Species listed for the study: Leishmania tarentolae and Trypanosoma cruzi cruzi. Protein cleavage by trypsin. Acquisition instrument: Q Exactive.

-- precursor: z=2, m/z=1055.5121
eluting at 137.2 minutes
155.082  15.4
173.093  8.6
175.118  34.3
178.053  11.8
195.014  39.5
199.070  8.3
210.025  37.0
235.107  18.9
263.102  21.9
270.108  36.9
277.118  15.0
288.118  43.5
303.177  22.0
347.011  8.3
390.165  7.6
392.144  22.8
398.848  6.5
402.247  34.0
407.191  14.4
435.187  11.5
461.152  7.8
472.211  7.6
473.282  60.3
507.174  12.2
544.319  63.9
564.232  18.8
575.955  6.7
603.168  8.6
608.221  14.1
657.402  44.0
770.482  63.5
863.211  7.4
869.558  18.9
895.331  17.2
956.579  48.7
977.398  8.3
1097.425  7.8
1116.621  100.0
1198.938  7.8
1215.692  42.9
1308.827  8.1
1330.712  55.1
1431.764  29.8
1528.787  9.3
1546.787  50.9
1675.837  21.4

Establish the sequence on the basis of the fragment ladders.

For the precursor at m/z 1055.5121 in charge state 2+, the neutral mass is 2109.010 Da.

y series, read from the C-terminus, beginning at water plus a proton (19.018):
y1 175.118: +156.100 = R
y2 303.177: +128.059 = Q
y3 402.247: +99.070 = V
y4 473.282: +71.035 = A
y5 544.319: +71.037 = A
y6 657.402: +113.083 = L/I
y7 770.482: +113.080 = L/I
y8 869.558: +99.076 = V
y9 956.579: +87.021 = S
y10 1116.621: +160.042 = C(+57.02)
y11 1215.692: +99.071 = V
y12 1330.712: +115.020 = D
y13 1431.764: +101.052 = T
y14 1546.787: +115.023 = D
y15 1675.837: +129.050 = E
Taking the last y ion from MH+ leaves 434.18 = a gap, left open

With a proton (1.007) as the starting point, the b ladder from the N-terminus reads:
b2 173.093: +172.086 = a gap that may be A + T (this step gives no order)
b3 288.118: +115.025 = D
b4 435.187: +147.069 = F
b5 564.232: +129.045 = E
b 895.331: +331.099 = a gap, left open

Result: <172.086>DFEDTDVC[+57.0215]SVLLAAVQR, incomplete where a mass is shown. L stands for leucine or isoleucine, which have the same mass.

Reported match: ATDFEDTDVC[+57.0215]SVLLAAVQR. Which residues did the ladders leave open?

AT weighs 172.085, for the gap of 172.086.
Calculated mass 2109.005 Da; observed 2109.010 Da.

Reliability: 99%
Identified fragments: 1116.621: y_10 | 544.319: y_5 | 770.482: y_7 | 473.282: y_4 | 1330.712: y_12 | 1546.787: y_14 | 956.579: y_9 | 657.402: y_6 | 288.118: b_3 | 1215.692: y_11 | 270.108: b_3-H2O | 175.118: y_1 | 402.247: y_3 | 1431.764: y_13 | 392.144: DFE internal | 303.177: y_2 | 263.102: DF internal | 1675.837: y_15 | 869.558: y_8 | 235.107: DF-CO internal | 564.232: b_5 | 895.331: b_8 | 155.082: b_2-H2O | 277.118: FE internal | 407.191: a_4 | 507.174: DFED internal | 435.187: b_4 | 1528.787: y_14-H2O | 173.093: b_2 | 461.152: EDTD internal